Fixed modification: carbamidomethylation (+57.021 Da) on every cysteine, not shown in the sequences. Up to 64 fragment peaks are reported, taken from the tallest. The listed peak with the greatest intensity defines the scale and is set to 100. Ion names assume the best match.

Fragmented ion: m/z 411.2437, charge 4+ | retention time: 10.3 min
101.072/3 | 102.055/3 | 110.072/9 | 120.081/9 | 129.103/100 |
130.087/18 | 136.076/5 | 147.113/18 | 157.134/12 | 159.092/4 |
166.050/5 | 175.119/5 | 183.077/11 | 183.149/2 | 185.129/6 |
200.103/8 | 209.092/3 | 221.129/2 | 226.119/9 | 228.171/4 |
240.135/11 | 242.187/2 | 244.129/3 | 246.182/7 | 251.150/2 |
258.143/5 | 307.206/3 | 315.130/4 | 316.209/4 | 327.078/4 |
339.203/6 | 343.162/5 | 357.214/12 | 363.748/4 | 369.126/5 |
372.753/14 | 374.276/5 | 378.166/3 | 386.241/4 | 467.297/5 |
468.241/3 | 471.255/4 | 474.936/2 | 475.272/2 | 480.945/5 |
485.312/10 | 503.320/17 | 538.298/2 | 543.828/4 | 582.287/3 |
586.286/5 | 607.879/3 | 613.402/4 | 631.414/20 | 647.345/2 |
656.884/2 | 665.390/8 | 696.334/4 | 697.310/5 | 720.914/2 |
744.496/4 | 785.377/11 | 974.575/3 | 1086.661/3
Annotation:
- imm. Q, 101.072
- imm. E, 102.055
- y1-H2O, 129.103
- y1-NH3, 130.087
- y1, 147.113
- a2, 157.134
- b2, 185.129
- y2-H2O, 228.171
- y2, 246.182
- y5-H2O 2+, 307.206
- internal AQD, 315.130
- y5 2+, 316.209
- internal LND, 343.162
- internal DKL, 357.214
- y6-H2O 2+, 363.748
- y6 2+, 372.753
- y3, 374.276
- internal KEK, 386.241
- internal DKLN, 471.255
- y4-H2O, 485.312
- y4, 503.320
- b5-H2O, 538.298
- y9 2+, 543.828
- y10 2+, 607.879
- y5-H2O, 613.402
- y5, 631.414
- y11-NH3 2+, 656.884
- y11 2+, 665.390
- y12-NH3 2+, 720.914
- y6, 744.496
- y9, 1086.661
Ranked matches: {"IAQDKLNDIKEKVK": "99%"}
PTMs: none | Calculated mass: 1640.9461 Da | Bond coverage: 10 of 13 | Source protein: DNA repair protein RAD50 (RAD50, Q92878) | Protein positions: 939-952 | Species: Homo sapiens | Order not fixed by the main ion series: I1-A2, L6-D8

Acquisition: Species: Homo sapiens. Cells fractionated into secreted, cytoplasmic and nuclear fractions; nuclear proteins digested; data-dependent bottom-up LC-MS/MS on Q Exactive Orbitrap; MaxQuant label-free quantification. Experimental condition: material: primary fibroblasts; treatment: untreated control; extract: nuclear protein fraction; method: LC-MS/MS Q Exactive, data-dependent, label-free. Protease used: trypsin. Acquired with HCD fragmentation.